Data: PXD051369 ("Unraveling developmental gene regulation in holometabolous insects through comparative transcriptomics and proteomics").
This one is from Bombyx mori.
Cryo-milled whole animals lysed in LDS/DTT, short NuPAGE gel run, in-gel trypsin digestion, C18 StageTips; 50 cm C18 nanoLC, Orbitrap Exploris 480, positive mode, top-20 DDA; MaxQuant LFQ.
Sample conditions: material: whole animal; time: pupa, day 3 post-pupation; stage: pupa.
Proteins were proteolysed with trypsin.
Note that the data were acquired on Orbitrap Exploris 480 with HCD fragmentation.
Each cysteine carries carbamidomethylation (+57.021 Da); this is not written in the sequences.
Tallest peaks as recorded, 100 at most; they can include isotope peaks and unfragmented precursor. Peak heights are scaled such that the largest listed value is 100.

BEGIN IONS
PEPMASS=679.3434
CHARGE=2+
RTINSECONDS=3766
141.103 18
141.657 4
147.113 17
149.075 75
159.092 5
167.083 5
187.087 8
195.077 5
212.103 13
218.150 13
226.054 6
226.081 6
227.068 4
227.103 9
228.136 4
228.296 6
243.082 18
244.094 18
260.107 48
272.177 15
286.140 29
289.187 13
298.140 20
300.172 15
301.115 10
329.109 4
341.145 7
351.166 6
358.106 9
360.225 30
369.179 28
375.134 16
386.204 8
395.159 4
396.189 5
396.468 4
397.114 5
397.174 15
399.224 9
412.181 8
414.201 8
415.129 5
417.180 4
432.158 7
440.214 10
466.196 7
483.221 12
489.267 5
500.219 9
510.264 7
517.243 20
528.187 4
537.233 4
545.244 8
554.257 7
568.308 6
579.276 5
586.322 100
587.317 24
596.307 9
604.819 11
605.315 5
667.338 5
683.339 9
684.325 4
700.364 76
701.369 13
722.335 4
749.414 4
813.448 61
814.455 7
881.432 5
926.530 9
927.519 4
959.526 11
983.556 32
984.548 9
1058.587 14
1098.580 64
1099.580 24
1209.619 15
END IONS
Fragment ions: 147.113 is y1 | 212.103 is int NP | 218.150 is y2 | 227.103 is int PE | 228.136 is int IN | 243.082 is b2-NH3 | 244.094 is int QD | 260.107 is b2 | 286.140 is int DGL | 289.187 is y3 | 298.140 is int PEA | 301.115 is int QDG | 341.145 is int NPE | 358.106 is b3-NH3 | 360.225 is y4 | 369.179 is int PEAA | 375.134 is b3 | 399.224 is int DGLI | 412.181 is int NPEA | 414.201 is int QDGL | 415.129 is b4-NH3 | 432.158 is b4 | 440.214 is int PEAAA | 489.267 is y5 | 517.243 is a5 | 545.244 is b5 | 568.308 is y6-H2O | 586.322 is y6 | 604.819 is y12-H2O++ | 605.315 is y12-H2O++ M+1 | 683.339 is y7-NH3 | 700.364 is y7 | 701.369 is y7 M+1 | 813.448 is y8 | 814.455 is y8 M+1 | 926.530 is y9 | 983.556 is y10 | 1098.580 is y11 | 1099.580 is y11 M+1 | 1209.619 is y12-NH3
Suggested sequence: MQDGLINPEAAAK
Estimated probability: 99%
Close rivals: none
PTMs: none
Calculated mass: 1356.6708 Da
Precursor mass error: +1.1 ppm
Share of listed intensity explained: 68%
Cleavages seen: 11 of 12
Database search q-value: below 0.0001
Protein match: Arylphorin (733005, Q1HPP4)
Residues: 184-196
Organism: Bombyx mori
Observed mass: 1356.672 Da
Residues the ladder does not order: M1-Q2